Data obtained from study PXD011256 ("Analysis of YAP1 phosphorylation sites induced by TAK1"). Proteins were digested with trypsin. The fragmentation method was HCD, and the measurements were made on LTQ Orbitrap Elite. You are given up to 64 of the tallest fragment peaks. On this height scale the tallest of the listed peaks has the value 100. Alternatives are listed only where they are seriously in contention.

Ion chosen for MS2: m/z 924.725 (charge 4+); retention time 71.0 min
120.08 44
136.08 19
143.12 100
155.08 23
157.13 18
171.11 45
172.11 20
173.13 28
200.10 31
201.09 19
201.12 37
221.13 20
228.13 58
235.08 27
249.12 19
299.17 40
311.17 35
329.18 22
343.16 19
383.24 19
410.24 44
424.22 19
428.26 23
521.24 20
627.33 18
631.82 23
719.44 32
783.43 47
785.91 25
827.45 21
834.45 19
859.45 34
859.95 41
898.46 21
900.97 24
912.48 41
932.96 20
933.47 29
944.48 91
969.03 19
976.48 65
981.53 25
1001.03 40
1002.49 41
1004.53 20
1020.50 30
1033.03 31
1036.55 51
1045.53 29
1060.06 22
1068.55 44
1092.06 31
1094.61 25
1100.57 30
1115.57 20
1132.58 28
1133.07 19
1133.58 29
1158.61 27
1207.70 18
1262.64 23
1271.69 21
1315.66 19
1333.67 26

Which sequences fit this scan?
GIGTVTFEQSIEAVQAISM[Oxidation]FNGQLLFDRPM[Oxidation]HVK (confidence 0.99)

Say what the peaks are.
m/z 120.08: Imm-F
m/z 143.12: a2
m/z 171.11: b2
m/z 172.11: int(QA-CO)
m/z 173.13: int(TV-CO)
m/z 200.10: int(QA)
m/z 201.09: int(EA)
m/z 201.12: int(TV)
m/z 221.13: int(TF-CO)
m/z 228.13: b3
m/z 235.08: int(SM[Oxidation])
m/z 249.12: int(TF)
m/z 299.17: int(AVQ)
m/z 311.17: b4-H2O
m/z 329.18: b4
m/z 383.24: y3
m/z 410.24: b5-H2O
m/z 428.26: b5
m/z 627.33: y5
m/z 719.44: y6-CH4SO
m/z 783.43: y6
m/z 785.91: y13++
m/z 827.45: y14-CH4SO++
m/z 859.45: y14++
m/z 859.95: y14++ M+1
m/z 898.46: y7
m/z 900.97: y15-CH4SO++
m/z 932.96: y15++
m/z 933.47: b9
m/z 944.48: y16-CH4SO++
m/z 976.48: y16++
m/z 981.53: y8-CH4SO
m/z 1001.03: y17-CH4SO++
m/z 1002.49: b10-H2O
m/z 1020.50: b10
m/z 1033.03: y17++
m/z 1036.55: y18-CH4SO++
m/z 1045.53: y8
m/z 1068.55: y18++
m/z 1094.61: y9-CH4SO
m/z 1100.57: y19-CH4SO++
m/z 1115.57: b11-H2O
m/z 1132.58: y19++
m/z 1133.58: b11
m/z 1158.61: y9
m/z 1207.70: y10-CH4SO
m/z 1262.64: b12
m/z 1271.69: y10
m/z 1315.66: b13-H2O
m/z 1333.67: b13

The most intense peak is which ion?
You are looking at a2 at m/z 143.12, which corresponds to the first 2 residues (GI), charge 1+, minus CO.